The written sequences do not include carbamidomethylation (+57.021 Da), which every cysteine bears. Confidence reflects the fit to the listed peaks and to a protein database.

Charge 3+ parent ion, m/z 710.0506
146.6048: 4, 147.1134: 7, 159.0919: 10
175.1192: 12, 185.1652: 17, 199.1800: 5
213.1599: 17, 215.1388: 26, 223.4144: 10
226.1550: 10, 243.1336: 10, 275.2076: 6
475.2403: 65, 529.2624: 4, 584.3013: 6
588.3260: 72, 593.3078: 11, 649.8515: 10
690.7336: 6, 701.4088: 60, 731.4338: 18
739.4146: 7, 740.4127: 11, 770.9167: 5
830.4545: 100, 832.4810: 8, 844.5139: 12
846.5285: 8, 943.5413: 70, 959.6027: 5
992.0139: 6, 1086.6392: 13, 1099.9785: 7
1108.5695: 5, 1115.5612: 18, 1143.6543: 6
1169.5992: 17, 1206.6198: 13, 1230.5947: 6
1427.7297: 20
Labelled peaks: [(175.1192, "y1 +R"), (475.2403, "y3 +WN"), (588.3260, "y4 +I"), (701.4088, "y5 +I"), (830.4545, "y6 +E"), (943.5413, "y7 +L"), (1143.6543, "y9 +SL"), (226.1550, "b2 +KP"), (593.3078, "b11²⁺"), (649.8515, "b12²⁺ +L"), (1427.7297, "b13 +E"), (770.9167, "b14²⁺ +I"), (992.0139, "y17-NH3²⁺"), (584.3013, "b11-H2O²⁺"), (215.1388, "internal-LE-CO"), (243.1336, "internal-LE"), (159.0919, "Imm-W")]
Top candidate: KPSKDKDADSLLEIIWNR
How sure: 90%
Intensity explained: 69%
Bonds covered: 8 of 17
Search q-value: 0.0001
From protein: Methionine aminopeptidase (map, A0A060HI78)
Observed mass: 2127.130 Da

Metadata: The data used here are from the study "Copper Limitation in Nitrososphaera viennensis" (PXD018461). Sampled organism(s): Nitrososphaera viennensis EN76. Conditions of this sample: strain: EN76; material: cells; treatment: copper limitation (TETA chelator); time: 13 days; extract: TRIzol protein extract. Proteins were proteolysed with trypsin. Spectrometer: Q Exactive Plus. These are deconvoluted peaks, so an ion of higher charge, the precursor included, can appear at its 1+ m/z.